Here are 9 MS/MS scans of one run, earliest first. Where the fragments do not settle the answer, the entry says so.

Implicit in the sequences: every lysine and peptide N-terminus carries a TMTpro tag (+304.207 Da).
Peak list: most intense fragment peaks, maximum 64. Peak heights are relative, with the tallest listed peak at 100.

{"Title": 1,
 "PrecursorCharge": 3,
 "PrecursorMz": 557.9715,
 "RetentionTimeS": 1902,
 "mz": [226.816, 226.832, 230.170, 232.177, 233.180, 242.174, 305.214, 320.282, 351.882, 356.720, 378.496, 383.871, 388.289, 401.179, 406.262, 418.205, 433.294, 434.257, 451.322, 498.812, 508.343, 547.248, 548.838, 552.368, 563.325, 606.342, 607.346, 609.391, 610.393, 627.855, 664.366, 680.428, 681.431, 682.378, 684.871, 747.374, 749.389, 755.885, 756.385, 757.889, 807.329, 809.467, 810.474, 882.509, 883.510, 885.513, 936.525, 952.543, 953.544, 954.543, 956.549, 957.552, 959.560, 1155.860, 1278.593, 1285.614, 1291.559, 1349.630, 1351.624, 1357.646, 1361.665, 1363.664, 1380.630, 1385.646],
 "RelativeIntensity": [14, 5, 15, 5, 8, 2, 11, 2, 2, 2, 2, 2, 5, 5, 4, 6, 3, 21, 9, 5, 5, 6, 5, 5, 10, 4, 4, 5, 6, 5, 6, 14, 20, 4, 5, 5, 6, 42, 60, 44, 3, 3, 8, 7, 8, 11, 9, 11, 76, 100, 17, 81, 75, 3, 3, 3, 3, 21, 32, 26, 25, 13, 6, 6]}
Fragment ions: y3 418.205, y4 547.248, y6 807.329, b2^2 433.294, b3^2 498.812, b5^2 627.855, b6^2 684.871, b7^2 749.389, y3-NH3 401.179, whole tag 305.214
Suggested sequence: QKMEENER - 85%; other - 15%
Modified residues: only the fixed ones | Calculated mass: 1670.8907 Da | Matched intensity: 6% | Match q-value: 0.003 | Protein: Ribonuclease Y 1 (rny1, Q6MNQ3) | Taxon: Bdellovibrio bacteriovorus | Order not fixed by the main ion series: Q1-K2

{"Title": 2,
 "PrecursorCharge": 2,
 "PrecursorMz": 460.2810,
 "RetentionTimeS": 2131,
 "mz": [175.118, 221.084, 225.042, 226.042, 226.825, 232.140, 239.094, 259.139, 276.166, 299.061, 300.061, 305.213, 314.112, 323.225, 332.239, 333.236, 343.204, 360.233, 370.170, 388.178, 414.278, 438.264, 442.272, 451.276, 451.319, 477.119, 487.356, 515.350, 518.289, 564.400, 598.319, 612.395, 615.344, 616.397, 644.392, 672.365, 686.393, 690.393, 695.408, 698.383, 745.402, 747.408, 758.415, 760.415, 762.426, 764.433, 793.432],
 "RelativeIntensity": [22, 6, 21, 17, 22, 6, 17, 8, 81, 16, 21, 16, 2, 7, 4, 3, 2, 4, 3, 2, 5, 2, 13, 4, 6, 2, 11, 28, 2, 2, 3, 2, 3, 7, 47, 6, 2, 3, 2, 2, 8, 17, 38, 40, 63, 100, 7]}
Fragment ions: -
Suggested sequence: unknown

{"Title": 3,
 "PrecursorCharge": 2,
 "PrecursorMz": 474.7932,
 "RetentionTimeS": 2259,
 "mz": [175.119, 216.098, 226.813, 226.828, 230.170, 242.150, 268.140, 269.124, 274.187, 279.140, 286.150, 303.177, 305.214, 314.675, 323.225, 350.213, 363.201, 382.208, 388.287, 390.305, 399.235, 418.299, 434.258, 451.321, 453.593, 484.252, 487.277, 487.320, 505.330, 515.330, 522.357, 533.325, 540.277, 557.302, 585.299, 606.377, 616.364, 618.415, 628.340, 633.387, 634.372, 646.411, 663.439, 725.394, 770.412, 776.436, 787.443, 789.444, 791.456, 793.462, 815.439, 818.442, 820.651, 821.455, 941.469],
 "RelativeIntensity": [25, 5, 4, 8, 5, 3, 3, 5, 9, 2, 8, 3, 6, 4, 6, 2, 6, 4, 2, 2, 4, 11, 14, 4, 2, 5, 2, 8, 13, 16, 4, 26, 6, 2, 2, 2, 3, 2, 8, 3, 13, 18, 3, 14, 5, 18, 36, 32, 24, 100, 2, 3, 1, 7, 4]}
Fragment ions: -
Suggested sequence: none found

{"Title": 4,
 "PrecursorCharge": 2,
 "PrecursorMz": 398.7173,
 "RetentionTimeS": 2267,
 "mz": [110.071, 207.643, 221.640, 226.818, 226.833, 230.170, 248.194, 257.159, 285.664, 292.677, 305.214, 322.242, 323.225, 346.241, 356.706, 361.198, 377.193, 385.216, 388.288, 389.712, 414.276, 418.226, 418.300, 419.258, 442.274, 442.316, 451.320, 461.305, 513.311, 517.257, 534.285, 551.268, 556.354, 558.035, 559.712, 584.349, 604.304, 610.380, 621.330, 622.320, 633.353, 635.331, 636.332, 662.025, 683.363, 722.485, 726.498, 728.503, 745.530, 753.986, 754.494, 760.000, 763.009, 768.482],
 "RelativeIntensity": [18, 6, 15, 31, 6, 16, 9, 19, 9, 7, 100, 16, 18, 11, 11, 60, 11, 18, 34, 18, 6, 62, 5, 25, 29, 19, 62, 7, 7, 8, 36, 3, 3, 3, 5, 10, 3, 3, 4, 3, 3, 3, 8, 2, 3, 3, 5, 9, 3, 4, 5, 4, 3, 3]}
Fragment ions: -
Suggested sequence: none found

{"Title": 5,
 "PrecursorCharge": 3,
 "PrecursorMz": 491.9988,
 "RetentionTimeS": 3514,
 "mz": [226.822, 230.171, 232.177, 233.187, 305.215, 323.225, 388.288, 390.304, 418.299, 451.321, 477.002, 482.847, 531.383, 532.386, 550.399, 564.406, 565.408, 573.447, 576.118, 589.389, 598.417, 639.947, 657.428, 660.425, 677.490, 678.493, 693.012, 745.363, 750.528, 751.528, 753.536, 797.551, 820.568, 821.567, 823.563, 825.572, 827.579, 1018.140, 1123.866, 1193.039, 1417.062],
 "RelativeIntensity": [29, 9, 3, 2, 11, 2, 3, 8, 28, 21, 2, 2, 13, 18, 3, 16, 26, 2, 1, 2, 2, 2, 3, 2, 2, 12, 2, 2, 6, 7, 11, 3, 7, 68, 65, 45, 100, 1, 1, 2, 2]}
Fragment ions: -
Suggested sequence: unknown

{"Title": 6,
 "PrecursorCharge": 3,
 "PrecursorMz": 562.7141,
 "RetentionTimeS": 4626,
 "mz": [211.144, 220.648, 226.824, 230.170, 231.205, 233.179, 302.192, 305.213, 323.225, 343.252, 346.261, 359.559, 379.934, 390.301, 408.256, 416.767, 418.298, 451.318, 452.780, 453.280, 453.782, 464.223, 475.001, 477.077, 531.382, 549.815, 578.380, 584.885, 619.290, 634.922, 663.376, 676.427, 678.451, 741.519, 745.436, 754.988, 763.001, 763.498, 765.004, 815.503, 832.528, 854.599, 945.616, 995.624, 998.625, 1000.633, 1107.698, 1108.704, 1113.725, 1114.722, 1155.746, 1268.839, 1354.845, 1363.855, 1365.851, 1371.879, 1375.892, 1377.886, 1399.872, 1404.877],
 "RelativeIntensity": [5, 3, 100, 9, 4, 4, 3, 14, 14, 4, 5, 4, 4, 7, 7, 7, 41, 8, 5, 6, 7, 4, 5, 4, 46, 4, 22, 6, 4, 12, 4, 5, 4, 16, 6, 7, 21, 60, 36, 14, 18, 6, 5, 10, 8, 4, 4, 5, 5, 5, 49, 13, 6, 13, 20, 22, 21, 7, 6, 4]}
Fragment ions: y4 832.528, y4^2 416.767, y5 945.616, y7 1155.746, y7^2 578.380, y8 1268.839, y8^2 634.922, b1 418.298, b2 531.382, b4 741.519, b5 854.599, y4-NH3 815.503, y4-NH3^2 408.256, a1 390.301, whole tag 305.213
Suggested sequence: ILPLLPQKR - 60%; other - 40%

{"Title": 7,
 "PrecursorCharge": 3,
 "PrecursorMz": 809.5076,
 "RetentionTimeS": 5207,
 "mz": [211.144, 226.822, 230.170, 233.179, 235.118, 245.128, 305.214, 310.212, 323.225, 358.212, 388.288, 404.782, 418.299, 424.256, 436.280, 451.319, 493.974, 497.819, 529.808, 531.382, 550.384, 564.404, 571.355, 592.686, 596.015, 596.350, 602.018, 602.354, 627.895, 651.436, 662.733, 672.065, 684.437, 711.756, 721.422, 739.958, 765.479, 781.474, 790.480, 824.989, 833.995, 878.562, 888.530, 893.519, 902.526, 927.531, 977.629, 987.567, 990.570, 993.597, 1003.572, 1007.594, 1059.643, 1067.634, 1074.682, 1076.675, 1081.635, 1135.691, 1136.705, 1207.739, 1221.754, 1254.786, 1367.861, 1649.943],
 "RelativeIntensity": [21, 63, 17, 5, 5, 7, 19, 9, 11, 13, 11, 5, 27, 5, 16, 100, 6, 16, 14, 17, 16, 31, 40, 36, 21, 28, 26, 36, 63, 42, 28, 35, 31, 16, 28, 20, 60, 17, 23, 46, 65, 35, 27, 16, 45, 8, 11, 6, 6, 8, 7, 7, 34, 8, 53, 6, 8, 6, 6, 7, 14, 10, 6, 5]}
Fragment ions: y1 451.319, y2 550.384, y8 1059.643, b2^2 404.782, b3^2 497.819, b4^2 571.355, b5 1254.786, b5^2 627.895, b6 1367.861, b6^2 684.437, b8-NH3^2 781.474, whole tag 305.214
Suggested sequence: KAWFLLPNAGGLVK - 90%
Modified residues: only the fixed ones | Calculated mass: 2425.5031 Da | Matched intensity: 25% | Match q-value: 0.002 | Protein: ABC-type organic solvent transporter, solute-binding periplasmic protein (Bd3120, Q6MIN3) | Taxon: Bdellovibrio bacteriovorus | Order not fixed by the main ion series: K1-A2, P7-L12

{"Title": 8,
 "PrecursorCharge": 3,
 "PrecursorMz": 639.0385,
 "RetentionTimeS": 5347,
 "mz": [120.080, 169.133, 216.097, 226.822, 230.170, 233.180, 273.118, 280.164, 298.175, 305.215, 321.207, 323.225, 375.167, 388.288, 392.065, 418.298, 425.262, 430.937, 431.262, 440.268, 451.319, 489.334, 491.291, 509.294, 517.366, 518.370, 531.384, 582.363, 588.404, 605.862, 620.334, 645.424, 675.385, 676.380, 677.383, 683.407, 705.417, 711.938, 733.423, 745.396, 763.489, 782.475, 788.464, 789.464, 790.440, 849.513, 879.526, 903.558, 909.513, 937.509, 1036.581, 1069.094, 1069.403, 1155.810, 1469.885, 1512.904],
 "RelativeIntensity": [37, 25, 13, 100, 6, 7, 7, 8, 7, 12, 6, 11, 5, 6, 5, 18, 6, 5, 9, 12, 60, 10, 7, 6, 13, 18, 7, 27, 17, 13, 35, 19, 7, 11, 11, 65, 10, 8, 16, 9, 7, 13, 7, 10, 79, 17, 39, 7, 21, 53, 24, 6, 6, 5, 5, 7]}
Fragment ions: y1 451.319, y2 582.363, y3 683.407, y4 782.475, y5 879.526, y5^2 440.268, b1 491.291, b2 620.334, b3 733.423, b4 790.440, b5 937.509, b6 1036.581, y5-H2O^2 431.262, a5 909.513, int(PVT-H2O) 280.164, int(PVT) 298.175, immonium F 120.080, whole tag 305.215
Suggested sequence: WEIGFVPVTMK - 99%
Modified residues: only the fixed ones | Calculated mass: 1914.0934 Da | Matched intensity: 53% | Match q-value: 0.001 | Protein: Putative glutamine amidotransferase (Bd2921, Q6MJ62) | Taxon: Bdellovibrio bacteriovorus | Order not fixed by the main ion series: none

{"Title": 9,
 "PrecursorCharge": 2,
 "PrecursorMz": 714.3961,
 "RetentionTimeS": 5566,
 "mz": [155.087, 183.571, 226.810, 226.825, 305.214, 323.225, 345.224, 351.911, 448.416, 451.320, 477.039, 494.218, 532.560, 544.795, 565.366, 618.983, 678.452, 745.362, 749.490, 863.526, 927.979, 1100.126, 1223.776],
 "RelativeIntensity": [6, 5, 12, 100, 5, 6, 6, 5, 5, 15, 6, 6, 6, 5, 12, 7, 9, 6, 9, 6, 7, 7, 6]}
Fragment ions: -
Suggested sequence: unassigned

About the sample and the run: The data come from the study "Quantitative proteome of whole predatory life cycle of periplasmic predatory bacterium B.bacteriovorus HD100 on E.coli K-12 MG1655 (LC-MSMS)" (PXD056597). Material from Bdellovibrio bacteriovorus HD100 was analysed. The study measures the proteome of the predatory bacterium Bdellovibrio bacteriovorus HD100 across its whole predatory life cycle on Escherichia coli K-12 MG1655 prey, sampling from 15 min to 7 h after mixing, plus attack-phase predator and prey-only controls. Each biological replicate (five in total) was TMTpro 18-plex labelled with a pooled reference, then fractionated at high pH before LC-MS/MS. Experimental condition: strain: HD100 and K-12 MG1655; material: cell pellet; genotype: wild type; medium: Ca/HEPES buffer. Peptides were generated by digestion with trypsin. Data acquired on Orbitrap Fusion Lumos.